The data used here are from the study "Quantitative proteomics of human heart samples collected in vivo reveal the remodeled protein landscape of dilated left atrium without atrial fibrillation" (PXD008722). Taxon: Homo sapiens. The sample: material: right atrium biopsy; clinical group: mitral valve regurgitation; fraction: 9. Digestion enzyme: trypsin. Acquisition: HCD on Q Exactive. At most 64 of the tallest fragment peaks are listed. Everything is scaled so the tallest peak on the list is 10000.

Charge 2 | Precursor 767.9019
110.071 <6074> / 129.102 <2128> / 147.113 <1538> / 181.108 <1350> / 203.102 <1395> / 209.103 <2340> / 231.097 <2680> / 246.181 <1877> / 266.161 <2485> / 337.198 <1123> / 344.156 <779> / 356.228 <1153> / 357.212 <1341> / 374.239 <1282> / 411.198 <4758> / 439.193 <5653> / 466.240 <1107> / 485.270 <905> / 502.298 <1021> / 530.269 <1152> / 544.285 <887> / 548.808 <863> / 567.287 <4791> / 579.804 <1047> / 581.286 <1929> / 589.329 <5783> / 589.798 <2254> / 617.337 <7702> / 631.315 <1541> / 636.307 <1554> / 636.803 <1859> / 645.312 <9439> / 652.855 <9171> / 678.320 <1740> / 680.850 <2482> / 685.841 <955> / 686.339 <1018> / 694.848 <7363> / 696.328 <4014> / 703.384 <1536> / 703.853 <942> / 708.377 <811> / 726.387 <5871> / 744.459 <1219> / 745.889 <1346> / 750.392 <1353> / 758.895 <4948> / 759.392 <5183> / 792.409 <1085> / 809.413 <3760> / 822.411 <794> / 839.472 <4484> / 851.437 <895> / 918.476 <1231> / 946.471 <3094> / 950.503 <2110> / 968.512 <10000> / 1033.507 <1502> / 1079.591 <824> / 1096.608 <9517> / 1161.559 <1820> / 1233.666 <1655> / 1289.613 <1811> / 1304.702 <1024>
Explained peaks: 968.51 = y8, 1096.61 = y9, 645.31 = b11++, 652.86 = y11++, 617.34 = y10++, 694.85 = b12++, 110.07 = H immonium, 726.39 = y6, 589.33 = y5, 439.19 = b4, 759.39 = prec-NH3++, 758.90 = prec-H2O++, 567.29 = b5, 411.20 = a4, 839.47 = y7, 696.33 = b6, 809.41 = b7, 946.47 = b8, 231.10 = b2, 266.16 = internal HK, 209.10 = internal AH, 129.10 = y1-H2O, 950.50 = y8-H2O, 581.29 = b10++, 246.18 = y2, 636.80 = b11-NH3++, 1161.56 = b10, 1289.61 = b11, 678.32 = b6-H2O, 1233.67 = y10, 636.31 = b11-H2O++, 147.11 = y1, 1033.51 = b9, 203.10 = a2, 181.11 = internal AH-CO, 357.21 = y3-NH3, 374.24 = y3, 918.48 = a8, 356.23 = y3-H2O, 337.20 = internal AHK, 466.24 = internal EAHK, 1304.70 = y11, 502.30 = y4, 686.34 = b12-NH3++, 685.84 = b12-H2O++, 485.27 = y4-NH3, 548.81 = y9++, 1079.59 = y9-NH3, 708.38 = y6-H2O, 344.16 = internal SQQ
Interpretation: TEAHKEIHSQQVK, 99%
PTMs: none
Theoretical neutral mass: 1533.7900 Da
Precursor error: -0.5 ppm
Bonds covered: 11 of 12
Protein match: Syntaxin-18 (STX18, Q9P2W9)
Protein positions: 116-128
Taxon: Homo sapiens
Measured neutral mass: 1533.789 Da